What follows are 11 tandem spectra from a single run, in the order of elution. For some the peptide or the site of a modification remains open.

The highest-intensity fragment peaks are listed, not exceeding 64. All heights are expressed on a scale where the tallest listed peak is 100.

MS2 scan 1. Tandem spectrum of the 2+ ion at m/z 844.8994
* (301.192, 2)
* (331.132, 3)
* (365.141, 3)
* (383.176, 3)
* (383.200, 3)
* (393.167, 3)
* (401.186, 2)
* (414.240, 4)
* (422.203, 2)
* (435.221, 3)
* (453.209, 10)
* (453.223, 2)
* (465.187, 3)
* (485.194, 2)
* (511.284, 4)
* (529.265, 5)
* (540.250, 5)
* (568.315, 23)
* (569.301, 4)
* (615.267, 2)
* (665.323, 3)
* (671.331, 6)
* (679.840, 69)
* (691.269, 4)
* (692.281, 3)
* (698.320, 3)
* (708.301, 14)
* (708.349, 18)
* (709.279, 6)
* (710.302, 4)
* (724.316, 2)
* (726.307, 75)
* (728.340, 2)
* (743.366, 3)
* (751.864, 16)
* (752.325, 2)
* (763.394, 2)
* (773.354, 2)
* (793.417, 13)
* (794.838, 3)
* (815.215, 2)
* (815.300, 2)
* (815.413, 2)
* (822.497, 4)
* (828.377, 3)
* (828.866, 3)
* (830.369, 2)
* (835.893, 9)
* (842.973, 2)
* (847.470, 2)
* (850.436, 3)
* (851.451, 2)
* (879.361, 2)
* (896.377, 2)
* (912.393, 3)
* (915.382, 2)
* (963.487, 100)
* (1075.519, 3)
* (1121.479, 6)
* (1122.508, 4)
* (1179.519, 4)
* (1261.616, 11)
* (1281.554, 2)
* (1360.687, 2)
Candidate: GESGPP(+15.99)GQP(+15.99)GPQGPP(+15.99)GPK
Match probability: 70%
Other candidates: none in contention
Precursor neutral mass: 1687.784 Da
Peak labels: y3 = 301.192; y4 = 414.240; y5 = 511.284; y6 = 568.315; y8 = 793.417; y9 = 850.436; y10 = 963.487; y13 = 1261.616; y14++ = 679.840; y15++ = 708.349; y16++ = 751.864; b8 = 726.307; b10 = 896.377; b12 = 1121.479; y14-NH3++ = 671.331; y16-NH3++ = 743.366; b8-H2O = 708.301; b8-NH3 = 709.279; b10-NH3 = 879.361; precursor-H2O++ = 835.893; P(+15.99)GPQG internal = 453.209

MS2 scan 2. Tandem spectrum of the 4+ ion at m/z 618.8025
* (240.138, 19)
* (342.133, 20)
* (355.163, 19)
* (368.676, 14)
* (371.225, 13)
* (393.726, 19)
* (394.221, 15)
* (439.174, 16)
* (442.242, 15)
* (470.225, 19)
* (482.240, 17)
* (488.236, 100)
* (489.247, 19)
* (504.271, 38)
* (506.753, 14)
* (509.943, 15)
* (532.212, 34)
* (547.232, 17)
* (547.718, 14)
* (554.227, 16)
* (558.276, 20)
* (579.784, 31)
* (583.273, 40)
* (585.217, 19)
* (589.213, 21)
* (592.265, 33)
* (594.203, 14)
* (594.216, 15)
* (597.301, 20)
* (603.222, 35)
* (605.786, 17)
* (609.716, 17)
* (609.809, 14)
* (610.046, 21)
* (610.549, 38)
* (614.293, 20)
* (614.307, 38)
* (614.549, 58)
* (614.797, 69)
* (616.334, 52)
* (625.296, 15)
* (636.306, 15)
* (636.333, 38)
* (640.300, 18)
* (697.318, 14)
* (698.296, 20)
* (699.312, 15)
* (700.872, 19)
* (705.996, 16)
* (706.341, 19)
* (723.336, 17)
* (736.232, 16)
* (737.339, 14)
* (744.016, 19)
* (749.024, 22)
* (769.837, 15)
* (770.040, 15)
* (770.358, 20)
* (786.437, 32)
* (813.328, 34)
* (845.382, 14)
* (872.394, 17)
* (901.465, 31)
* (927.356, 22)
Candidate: QVEKN(+0.98)DDDQKIEQDGIKPEDK
Match probability: 65%
Other candidates: Q(+0.98)VEKNDDDQKIEQDGIKPEDK (10%); QVEKNDDDQKIEQDGIKPEDK via the M+1 peak (5%); QVEKNDDDQ(+0.98)KIEQDGIKPEDK (5%)
Precursor neutral mass: 2471.181 Da
Peak labels, taking the likeliest candidate: y4 = 488.236; y5 = 616.334; y7 = 786.437; y7++ = 393.726; y8 = 901.465; y10++ = 579.784; y11++ = 636.333; y13+++ = 509.943; y18+++ = 705.996; y19+++ = 749.024; b15++ = 872.394; y4-H2O = 470.225; y9-NH3++ = 506.753; b5-NH3 = 583.273; b6-H2O = 697.318; b6-NH3 = 698.296; b7-NH3 = 813.328; b8-H2O = 927.356; b10-H2O++ = 592.265; precursor-H2O++++ = 614.293; precursor-NH3++++ = 614.549; PED internal = 342.133; precursor-NH3++++ 13C = 614.797

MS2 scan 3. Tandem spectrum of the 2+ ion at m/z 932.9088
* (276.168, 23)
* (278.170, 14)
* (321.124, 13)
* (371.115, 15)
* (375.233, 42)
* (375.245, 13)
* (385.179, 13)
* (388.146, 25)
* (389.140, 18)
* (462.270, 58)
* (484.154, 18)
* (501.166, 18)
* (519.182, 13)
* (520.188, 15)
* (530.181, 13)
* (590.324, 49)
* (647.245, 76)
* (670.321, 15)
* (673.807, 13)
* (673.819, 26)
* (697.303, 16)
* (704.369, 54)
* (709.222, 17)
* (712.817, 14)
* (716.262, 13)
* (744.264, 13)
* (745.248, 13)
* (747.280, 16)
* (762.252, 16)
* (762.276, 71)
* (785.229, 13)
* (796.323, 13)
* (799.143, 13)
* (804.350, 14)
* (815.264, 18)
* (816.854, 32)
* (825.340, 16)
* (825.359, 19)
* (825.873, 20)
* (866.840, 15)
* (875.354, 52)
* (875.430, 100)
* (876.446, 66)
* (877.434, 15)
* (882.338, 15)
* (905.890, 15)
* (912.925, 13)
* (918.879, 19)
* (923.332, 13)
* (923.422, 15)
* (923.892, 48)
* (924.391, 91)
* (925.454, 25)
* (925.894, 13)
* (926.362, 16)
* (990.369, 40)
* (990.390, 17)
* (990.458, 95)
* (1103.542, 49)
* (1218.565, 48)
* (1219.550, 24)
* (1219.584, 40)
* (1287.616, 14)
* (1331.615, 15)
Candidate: SQGDMQDLN(+0.98)GNNQSVTR
Match probability: 99%
Other candidates: none in contention
Mods: deamidation on N9 | Share of listed intensity explained: 59% | Bond coverage: 12 of 16 | Precursor neutral mass: 1863.803 Da
Peak labels: y2 = 276.168; y3 = 375.233; y4 = 462.270; y5 = 590.324; y6 = 704.369; y8 = 875.430; y9 = 990.458; y10 = 1103.542; y11 = 1218.565; y12++ = 673.819; y15++ = 825.359; b4 = 388.146; b5 = 519.182; b6 = 647.245; b7 = 762.276; b8 = 875.354; b9 = 990.390; y15-NH3++ = 816.854; b4-NH3 = 371.115; b5-H2O = 501.166; b7-H2O = 744.264; b7-NH3 = 745.248; precursor-H2O++ = 923.892; precursor-NH3++ = 924.391

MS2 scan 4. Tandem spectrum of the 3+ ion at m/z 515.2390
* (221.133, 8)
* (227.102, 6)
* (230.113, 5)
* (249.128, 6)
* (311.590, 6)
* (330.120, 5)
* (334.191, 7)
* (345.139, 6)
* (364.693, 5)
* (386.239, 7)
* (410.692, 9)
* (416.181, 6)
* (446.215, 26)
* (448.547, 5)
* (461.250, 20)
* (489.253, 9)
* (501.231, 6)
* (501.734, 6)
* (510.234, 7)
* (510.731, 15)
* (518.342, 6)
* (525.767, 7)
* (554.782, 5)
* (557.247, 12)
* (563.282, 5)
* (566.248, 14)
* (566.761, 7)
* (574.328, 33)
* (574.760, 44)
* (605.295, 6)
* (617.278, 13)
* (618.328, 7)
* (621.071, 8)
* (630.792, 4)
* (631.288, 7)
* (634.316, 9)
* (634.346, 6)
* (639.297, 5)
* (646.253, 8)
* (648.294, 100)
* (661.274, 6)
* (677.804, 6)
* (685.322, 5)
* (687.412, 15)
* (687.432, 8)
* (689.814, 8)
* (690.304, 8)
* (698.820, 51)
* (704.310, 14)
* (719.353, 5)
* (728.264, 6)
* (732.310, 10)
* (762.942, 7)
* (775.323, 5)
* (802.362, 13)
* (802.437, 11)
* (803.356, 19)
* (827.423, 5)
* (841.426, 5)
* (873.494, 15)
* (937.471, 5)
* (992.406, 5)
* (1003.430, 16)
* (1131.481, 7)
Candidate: FTFQEAAN(+0.98)EC(+71.04)RR
Match probability: 98%
Other candidates: none in contention
Mods: deamidation on N8 and propionamide on C10 | Share of listed intensity explained: 52% | Bond coverage: 7 of 11 | Precursor neutral mass: 1542.695 Da
Peak labels: y4 = 634.316; y6++ = 410.692; y7++ = 446.215; y8++ = 510.731; y9++ = 574.760; y10++ = 648.294; y11++ = 698.820; b2 = 249.128; y4-NH3 = 617.278; y5-NH3 = 732.310; y6-H2O = 802.362; y6-NH3 = 803.356; y8-NH3 = 1003.430; y8-H2O++ = 501.734; y9-NH3 = 1131.481; y9-NH3++ = 566.248; y10-H2O++ = 639.297; y11-H2O++ = 689.814; y11-NH3++ = 690.304

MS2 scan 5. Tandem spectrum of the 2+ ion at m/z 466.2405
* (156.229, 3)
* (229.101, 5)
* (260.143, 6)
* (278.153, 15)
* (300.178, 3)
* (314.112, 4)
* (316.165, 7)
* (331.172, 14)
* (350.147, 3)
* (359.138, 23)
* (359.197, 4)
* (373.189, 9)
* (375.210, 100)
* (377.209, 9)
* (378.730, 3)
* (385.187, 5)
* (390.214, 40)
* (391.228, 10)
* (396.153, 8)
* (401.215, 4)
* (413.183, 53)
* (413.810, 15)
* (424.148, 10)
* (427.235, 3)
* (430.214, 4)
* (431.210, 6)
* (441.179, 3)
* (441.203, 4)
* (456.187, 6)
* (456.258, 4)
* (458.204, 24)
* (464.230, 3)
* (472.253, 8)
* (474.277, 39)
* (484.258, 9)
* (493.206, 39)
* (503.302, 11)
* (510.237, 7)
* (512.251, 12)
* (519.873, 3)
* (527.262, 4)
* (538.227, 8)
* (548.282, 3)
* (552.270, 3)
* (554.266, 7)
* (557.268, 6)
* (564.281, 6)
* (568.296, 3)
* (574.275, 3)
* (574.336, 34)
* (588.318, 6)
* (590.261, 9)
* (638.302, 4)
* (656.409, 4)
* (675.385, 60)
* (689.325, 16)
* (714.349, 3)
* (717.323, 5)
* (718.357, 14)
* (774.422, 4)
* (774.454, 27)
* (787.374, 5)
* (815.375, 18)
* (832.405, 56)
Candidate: VD(-18.01)FNVPMK
Match probability: 90%
Other candidates: none in contention
Mods: dehydration on D2 | Share of listed intensity explained: 37% | Bond coverage: 5 of 7 | Precursor neutral mass: 930.466 Da
Peak labels: y2 = 278.153; y3 = 375.210; y4 = 474.277; y5 = 588.318; y7 = 832.405; b4 = 458.204; b5 = 557.268; y2-H2O = 260.143; y6-NH3 = 718.357; y7-NH3 = 815.375; b4-NH3 = 441.179; a3 = 316.165; D(-18.01)FN internal = 359.138

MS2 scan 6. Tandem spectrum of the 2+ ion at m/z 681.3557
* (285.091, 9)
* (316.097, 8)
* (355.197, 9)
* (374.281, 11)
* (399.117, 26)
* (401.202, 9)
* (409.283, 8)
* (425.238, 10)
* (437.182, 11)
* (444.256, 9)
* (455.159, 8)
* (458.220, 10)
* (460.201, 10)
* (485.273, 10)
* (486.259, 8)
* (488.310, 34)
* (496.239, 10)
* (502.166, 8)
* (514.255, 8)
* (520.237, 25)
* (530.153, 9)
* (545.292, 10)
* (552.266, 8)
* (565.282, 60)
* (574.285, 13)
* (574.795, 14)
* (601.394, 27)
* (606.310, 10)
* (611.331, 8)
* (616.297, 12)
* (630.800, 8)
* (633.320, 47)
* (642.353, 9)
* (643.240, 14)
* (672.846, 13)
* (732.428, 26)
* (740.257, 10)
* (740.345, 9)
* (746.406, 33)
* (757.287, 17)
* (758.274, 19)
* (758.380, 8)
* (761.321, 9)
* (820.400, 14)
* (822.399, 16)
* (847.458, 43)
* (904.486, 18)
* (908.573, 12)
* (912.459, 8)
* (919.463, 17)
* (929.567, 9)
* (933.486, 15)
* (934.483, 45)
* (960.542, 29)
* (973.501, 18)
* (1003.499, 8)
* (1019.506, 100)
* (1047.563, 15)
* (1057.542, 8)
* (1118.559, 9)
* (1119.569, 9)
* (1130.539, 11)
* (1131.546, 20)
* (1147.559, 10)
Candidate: LTQN(+0.98)GDMLDLLK
Match probability: 99%
Other candidates: none in contention
Mods: deamidation on N4 | Share of listed intensity explained: 36% | Bond coverage: 7 of 11 | Precursor neutral mass: 1360.697 Da
Peak labels: y4 = 488.310; y5 = 601.394; y6 = 732.428; y7 = 847.458; y8 = 904.486; y9 = 1019.506; y10 = 1147.559; y10++ = 574.285; b4 = 458.220; b7 = 761.321; y10-NH3 = 1130.539; y10-H2O++ = 565.282; y11-NH3++ = 616.297; precursor-NH3++ = 672.846

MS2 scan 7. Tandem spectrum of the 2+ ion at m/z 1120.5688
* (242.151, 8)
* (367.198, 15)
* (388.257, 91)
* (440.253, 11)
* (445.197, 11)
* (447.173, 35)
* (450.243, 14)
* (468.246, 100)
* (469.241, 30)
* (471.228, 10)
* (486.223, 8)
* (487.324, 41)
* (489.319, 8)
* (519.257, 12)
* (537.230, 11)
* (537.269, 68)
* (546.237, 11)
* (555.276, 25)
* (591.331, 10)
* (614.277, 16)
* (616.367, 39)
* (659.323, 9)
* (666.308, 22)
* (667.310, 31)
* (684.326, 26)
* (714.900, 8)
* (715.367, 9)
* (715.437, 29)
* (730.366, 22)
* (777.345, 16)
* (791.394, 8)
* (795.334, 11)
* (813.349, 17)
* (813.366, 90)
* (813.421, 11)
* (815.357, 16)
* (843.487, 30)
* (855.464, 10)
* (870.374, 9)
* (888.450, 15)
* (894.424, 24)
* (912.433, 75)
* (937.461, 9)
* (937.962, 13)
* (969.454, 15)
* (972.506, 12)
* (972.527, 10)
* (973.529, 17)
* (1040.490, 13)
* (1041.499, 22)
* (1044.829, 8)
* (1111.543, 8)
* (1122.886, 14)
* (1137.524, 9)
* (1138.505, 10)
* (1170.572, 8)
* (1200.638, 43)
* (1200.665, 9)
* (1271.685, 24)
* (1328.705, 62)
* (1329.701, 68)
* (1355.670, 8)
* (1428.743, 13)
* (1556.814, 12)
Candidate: (-18.01)-EAALTSEEVGADLEQVEVLQK
Match probability: 75%
Other candidates: none in contention
Precursor neutral mass: 2239.123 Da
Peak labels: y3 = 388.257; y4 = 487.324; y5 = 616.367; y6 = 715.437; y7 = 843.487; y8 = 972.527; y10 = 1200.638; y11 = 1271.685; y12 = 1328.705; y14 = 1556.814; b4 = 367.198; b5 = 468.246; b6 = 555.276; b7 = 684.326; b8 = 813.366; b9 = 912.433; b10 = 969.454; b11 = 1040.490; b6-H2O = 537.269; b7-H2O = 666.308; b9-H2O = 894.424; a5 = 440.253; LQ internal = 242.151; TSEE internal = 447.173; DLEQ internal = 486.223; y12 13C = 1329.701

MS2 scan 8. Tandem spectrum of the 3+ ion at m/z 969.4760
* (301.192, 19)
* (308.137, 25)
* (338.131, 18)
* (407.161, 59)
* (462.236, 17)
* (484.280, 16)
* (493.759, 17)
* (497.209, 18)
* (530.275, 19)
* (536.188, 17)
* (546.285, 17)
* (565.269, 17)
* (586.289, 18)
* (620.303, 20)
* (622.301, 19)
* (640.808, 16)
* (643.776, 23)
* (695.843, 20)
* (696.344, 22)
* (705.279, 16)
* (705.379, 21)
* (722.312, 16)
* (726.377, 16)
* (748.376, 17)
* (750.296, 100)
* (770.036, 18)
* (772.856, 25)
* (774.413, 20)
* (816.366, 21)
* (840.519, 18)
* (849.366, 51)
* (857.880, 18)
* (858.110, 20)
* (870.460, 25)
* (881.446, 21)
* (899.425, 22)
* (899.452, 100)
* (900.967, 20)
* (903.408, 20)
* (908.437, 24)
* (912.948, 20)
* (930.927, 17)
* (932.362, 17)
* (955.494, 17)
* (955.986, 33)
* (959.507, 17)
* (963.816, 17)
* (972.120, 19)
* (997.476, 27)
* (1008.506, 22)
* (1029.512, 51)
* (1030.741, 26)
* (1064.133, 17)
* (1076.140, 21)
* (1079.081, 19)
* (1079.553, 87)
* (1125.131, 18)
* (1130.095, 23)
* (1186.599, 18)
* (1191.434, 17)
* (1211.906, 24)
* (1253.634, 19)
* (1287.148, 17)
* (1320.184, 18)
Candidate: C(+47.98)LAAEDVVFIGPDTHAIQAMGDKIESK
Match probability: 35%
Other candidates: none in contention
Precursor neutral mass: 2905.406 Da
Peak labels: y17++ = 899.452; y18++ = 955.986; y19++ = 1029.512; y25+++ = 881.446; b4 = 407.161; b7 = 750.296; b8 = 849.366

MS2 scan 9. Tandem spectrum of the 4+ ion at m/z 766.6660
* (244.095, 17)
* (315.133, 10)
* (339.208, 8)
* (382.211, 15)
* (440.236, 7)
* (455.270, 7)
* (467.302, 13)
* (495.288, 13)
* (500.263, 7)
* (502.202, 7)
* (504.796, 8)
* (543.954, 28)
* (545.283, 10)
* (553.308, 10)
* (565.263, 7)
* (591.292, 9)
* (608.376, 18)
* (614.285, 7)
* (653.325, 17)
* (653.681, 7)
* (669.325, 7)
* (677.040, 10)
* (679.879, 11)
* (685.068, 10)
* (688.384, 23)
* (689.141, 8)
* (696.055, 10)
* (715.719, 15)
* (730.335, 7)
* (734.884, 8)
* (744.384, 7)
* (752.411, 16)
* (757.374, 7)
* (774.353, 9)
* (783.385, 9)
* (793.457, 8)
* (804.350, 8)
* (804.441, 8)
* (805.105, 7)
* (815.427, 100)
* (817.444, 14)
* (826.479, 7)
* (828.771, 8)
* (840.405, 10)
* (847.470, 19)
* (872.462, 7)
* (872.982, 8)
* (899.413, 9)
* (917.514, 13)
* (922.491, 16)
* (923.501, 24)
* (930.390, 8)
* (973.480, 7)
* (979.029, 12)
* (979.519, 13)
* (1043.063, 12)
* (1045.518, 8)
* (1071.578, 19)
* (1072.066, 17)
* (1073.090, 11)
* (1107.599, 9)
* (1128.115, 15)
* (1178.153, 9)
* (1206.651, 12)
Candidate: AGDAPLQGVLGGALTIPC(+71.04)HVHYLRPPPSR
Match probability: 90%
Other candidates: none in contention
Mods: propionamide on C18 | Share of listed intensity explained: 40% | Bond coverage: 10 of 28 | Precursor neutral mass: 3062.635 Da | Cleavage: one end was not made by the enzyme
Peak labels: y5 = 553.308; y11++ = 679.879; y13++ = 815.427; y13+++ = 543.954; y16++ = 979.029; y18++ = 1043.063; y19++ = 1071.578; y20++ = 1128.115; y20+++ = 752.411; y22+++ = 804.441; b3 = 244.095; b4 = 315.133; b7 = 653.325; b10 = 922.491; b11 = 979.519; PLQGVL internal = 608.376

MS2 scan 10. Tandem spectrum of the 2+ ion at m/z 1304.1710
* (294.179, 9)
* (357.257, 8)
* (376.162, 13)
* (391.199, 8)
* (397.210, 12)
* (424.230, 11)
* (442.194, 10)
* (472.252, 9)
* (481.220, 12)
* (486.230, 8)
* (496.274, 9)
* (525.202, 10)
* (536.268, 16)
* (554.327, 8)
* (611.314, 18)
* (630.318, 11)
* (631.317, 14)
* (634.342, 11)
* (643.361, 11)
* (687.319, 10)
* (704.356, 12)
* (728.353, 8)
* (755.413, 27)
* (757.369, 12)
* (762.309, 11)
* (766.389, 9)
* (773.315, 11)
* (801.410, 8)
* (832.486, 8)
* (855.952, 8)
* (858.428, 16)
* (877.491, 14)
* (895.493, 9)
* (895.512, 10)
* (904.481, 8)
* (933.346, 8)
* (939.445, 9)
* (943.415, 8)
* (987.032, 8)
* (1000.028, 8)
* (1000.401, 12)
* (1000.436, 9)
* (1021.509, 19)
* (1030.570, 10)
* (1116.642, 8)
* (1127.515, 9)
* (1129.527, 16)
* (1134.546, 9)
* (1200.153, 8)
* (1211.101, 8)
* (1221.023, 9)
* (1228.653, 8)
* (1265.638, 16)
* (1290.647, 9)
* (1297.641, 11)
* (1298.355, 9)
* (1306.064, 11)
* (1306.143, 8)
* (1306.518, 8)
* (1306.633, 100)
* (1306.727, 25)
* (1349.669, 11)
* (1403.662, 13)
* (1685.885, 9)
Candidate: unassigned
Precursor neutral mass: 2606.327 Da

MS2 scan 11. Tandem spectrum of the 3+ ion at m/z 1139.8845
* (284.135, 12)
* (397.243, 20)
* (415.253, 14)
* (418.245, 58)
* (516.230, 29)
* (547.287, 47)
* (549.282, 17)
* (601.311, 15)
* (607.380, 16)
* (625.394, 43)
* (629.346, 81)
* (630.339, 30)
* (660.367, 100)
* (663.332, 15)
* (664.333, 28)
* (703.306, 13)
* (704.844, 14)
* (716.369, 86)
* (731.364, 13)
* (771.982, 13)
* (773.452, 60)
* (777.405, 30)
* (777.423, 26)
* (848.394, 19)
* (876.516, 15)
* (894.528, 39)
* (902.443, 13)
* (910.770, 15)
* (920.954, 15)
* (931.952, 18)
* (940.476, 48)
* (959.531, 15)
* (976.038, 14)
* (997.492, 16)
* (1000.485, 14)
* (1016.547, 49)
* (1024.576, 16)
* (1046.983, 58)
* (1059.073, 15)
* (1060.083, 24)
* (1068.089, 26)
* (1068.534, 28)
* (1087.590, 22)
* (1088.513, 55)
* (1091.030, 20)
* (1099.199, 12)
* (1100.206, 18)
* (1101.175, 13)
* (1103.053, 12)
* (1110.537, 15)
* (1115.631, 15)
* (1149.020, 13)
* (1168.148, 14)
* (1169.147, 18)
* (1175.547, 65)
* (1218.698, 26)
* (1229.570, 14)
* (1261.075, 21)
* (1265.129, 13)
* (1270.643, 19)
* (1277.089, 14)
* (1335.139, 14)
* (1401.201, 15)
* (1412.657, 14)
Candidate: LATYSQLYQAWTEGLDW(+15.99)C(+71.04)NAGWLLEGSVR
Match probability: 55%
Other candidates: LATYSQLYQAW(+15.99)TEGLDWC(+71.04)NAGWLLEGSVR (15%)
Precursor neutral mass: 3416.632 Da
Peak labels, taking the likeliest candidate: y4 = 418.245; y5 = 547.287; y6 = 660.367; y7 = 773.452; y8 = 959.531; y9 = 1016.547; y10 = 1087.590; y11++ = 601.311; y16++ = 931.952; y18++ = 1046.983; y20++ = 1175.547; b6 = 664.333; b7 = 777.423; b8 = 940.476; b9 = 1068.534

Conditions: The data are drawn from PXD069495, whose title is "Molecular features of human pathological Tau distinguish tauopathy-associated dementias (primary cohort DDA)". Sample origin: Homo sapiens. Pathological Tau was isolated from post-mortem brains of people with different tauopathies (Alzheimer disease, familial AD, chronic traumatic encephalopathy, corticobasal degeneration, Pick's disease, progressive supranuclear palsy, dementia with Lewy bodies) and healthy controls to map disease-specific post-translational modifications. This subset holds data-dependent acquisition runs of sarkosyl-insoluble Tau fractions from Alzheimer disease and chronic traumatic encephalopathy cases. Sample details: material: cerebral cortex; clinical group: Alzheimer disease; extract: sarkosyl-insoluble fraction. Protease for the digest: trypsin. The instrument was timsTOF Pro.